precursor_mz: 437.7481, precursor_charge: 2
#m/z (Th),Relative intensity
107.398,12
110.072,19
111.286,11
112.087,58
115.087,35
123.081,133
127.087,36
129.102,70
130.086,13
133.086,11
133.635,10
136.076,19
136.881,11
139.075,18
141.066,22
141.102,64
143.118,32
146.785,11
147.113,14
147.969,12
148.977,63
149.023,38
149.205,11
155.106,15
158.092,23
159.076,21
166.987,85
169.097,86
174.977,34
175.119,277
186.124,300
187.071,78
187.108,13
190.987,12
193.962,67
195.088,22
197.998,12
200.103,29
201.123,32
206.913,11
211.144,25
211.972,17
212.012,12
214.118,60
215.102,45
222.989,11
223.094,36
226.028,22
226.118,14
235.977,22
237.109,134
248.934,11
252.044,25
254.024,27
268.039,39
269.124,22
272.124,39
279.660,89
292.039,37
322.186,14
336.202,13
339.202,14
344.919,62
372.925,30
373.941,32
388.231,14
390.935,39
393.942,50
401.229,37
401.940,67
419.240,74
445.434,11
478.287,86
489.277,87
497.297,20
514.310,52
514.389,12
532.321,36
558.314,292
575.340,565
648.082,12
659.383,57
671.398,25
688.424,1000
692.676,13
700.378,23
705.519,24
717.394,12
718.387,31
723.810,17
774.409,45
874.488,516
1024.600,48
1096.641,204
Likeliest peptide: ADIPFRR
Certainty: more likely than not
Close rivals: n/a
Measured neutral mass: 873.482 Da
Interpreted peaks:
- Imm-R-NH3, 112.087
- y1-NH3, 158.092
- a2, 159.076
- y1, 175.119
- b2, 187.071
- internal IP, 211.144
- y4-NH3^2, 279.660
- y5-NH3^2, 336.202
- internal PFR, 401.229
- y3, 478.287
- internal IPFR, 514.310
- y4-NH3, 558.314
- y4, 575.340
- y5-NH3, 671.398
- y5, 688.424
- b6, 700.378
- parent, 874.488

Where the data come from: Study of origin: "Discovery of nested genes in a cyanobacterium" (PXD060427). Source organism: Synechocystis sp. PCC 6803. Conditions of this sample: strain: PCC 6803 wild type; material: cells; genotype: wild type carrying rhamnose-inducible FLAG-tagged protein plasmid; medium: CD medium, high-density cultivation; time: 24 h after rhamnose induction; extract: anti-FLAG co-immunoprecipitation eluate. Proteins were subjected to digestion with trypsin. For these measurements the instrument was Q Exactive HF. The software merged each recognised isotope cluster into one peak at charge 1.